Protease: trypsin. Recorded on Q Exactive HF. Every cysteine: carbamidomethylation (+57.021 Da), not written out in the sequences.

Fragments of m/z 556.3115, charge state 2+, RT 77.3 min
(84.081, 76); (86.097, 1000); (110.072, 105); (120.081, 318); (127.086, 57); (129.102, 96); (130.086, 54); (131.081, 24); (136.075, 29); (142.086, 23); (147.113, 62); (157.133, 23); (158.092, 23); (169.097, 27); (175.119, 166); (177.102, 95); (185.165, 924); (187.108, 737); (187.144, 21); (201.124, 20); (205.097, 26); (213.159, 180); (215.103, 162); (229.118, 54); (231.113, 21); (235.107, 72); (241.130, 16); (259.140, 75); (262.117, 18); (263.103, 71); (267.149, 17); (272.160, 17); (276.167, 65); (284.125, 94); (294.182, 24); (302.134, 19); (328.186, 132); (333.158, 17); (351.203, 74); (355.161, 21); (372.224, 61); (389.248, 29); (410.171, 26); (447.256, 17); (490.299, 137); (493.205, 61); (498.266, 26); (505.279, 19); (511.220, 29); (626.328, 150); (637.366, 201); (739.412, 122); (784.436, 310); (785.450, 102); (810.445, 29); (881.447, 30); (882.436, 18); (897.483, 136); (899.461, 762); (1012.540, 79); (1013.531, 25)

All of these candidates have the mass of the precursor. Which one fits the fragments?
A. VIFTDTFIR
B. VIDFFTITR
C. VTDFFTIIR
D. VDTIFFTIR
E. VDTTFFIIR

Candidate B, VIDFFTITR.

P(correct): 0.99
Peak labels: 175.12 = y1 | 276.17 = y2 | 389.25 = y3 | 490.30 = y4 | 637.37 = y5 | 784.44 = y6 | 899.46 = y7 | 1012.54 = y8 | 213.16 = b2 | 328.19 = b3 | 158.09 = y1-NH3 | 259.14 = y2-NH3 | 372.22 = y3-NH3 | 881.45 = y7-H2O | 882.44 = y7-NH3 | 498.27 = y8-NH3²⁺ | 185.17 = a2 | 201.12 = int(ID-CO) | 229.12 = int(ID) | 235.11 = int(DF-CO) | 263.10 = int(DF) | 410.17 = int(DFF) | 511.22 = int(DFFT) | 86.10 = imm L/I | 120.08 = imm F